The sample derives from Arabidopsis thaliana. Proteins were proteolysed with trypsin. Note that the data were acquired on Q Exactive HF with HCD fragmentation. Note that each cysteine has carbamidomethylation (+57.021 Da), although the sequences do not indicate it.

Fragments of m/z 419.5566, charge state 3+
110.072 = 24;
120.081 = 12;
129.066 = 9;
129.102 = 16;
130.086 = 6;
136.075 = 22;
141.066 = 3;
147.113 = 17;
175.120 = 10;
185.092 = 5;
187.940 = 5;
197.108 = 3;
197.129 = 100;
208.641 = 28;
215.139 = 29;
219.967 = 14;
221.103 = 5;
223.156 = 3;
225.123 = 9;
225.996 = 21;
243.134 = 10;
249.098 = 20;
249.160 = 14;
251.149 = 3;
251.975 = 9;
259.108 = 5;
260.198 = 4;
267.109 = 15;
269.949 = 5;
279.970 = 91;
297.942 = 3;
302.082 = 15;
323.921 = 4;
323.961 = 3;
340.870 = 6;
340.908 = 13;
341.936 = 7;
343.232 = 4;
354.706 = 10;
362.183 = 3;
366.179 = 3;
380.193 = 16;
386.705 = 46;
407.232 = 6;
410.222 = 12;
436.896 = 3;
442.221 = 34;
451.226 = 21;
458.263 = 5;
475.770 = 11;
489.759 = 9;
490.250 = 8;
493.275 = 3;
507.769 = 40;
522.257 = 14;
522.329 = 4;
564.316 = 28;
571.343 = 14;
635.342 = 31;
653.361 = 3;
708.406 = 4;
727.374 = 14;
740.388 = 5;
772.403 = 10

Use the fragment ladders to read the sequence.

Precursor neutral mass is 1255.648 Da (m/z 419.5566, charge state 3+).

For the y series, read from the C-terminus and start from water plus a proton (19.018):
y1 147.113: +128.095 = K
y2 260.198: +113.085 = L/I
y3 407.232: +147.034 = M(+15.99)
y4 522.257: +115.025 = D
y5 635.342: +113.085 = L/I
y6 772.403: +137.061 = H
Last y ion to whole peptide (MH+): 484.25 = unidentified residues

From these steps alone: [484.25]HLDM[Oxidation]LK. L is written for L/I.

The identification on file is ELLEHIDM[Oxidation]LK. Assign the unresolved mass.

484.25 Da is ELLE, whose residues add up to 484.253.
Total: 1255.648 Da calculated, 1255.648 Da from the precursor.

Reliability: almost certain, 99%
Annotated peaks: 147.113 = y1 +K, 260.198 = y2 +L, 407.232 = y3 +M[Oxidation], 522.257 = y4 +D, 635.342 = y5 +I, 772.403 = y6 +H, 386.705 = y6(2+), 451.226 = y7(2+) +E, 507.769 = y8(2+) +L, 564.316 = y9(2+) +L, 243.134 = b2 +EL, 129.102 = y1-18, 130.086 = y1-17, 343.232 = y3-64, 458.263 = y4-64, 571.343 = y5-64, 708.406 = y6-64, 354.706 = y6-64(2+), 442.221 = y7-18(2+), 475.770 = y8-64(2+), 225.123 = b2-18, 215.139 = a2, 362.183 = LEH-18 internal, 366.179 = HID internal, 380.193 = LEH internal, 493.275 = LLEH internal, 110.072 = H immonium